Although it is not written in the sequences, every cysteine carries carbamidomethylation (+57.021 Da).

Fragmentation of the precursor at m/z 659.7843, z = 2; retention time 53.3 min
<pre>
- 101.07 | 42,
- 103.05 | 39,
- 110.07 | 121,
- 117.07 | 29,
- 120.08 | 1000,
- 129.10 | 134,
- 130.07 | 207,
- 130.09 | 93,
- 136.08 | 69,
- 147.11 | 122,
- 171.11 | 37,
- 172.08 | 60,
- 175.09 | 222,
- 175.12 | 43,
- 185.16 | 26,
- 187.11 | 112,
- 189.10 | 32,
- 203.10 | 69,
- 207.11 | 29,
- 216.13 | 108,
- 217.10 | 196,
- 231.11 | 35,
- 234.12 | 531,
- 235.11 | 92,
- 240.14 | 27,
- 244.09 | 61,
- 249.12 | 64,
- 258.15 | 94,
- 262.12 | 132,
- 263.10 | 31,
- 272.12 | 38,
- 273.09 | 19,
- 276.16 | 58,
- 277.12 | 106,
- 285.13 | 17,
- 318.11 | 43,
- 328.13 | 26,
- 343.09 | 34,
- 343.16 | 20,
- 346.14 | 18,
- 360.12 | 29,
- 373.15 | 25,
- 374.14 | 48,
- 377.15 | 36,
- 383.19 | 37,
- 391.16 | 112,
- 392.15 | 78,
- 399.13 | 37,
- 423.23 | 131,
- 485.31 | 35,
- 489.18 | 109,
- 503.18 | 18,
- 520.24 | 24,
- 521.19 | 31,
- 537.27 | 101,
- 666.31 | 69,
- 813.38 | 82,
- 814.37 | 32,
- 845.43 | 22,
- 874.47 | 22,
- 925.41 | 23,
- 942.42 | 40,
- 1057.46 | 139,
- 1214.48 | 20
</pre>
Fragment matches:
120.08 → imm. F
129.10 → y1-H2O
130.09 → y1-NH3
147.11 → y1
234.12 → a2
235.11 → int. FD-CO
244.09 → int. EN
249.12 → int. EF-CO
258.15 → y2-H2O
262.12 → b2
263.10 → int. FD
276.16 → y2
277.12 → int. EF
360.12 → b3-NH3
373.15 → int. FEN-H2O
374.14 → int. FDE-H2O
377.15 → b3
391.16 → int. FEN
392.15 → int. FDE
423.23 → y3
520.24 → y4-NH3
521.19 → int. DEFE
537.27 → y4
666.31 → y5
813.38 → y6
925.41 → y7-NH3
942.42 → y7
1057.46 → y8
Plausible peptides:
- NFDEFENFEK	0.99
Modified residues: none | Calculated monoisotopic mass: 1317.5513 Da | Precursor mass error: +2.0 ppm | Intensity explained: 63% | Bond coverage: 8 of 9 | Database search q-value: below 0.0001

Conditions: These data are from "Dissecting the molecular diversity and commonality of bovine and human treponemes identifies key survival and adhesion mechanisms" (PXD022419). Sample details: material: cell pellet. Digestion was done with trypsin. What were the spectra measured on? Q Exactive.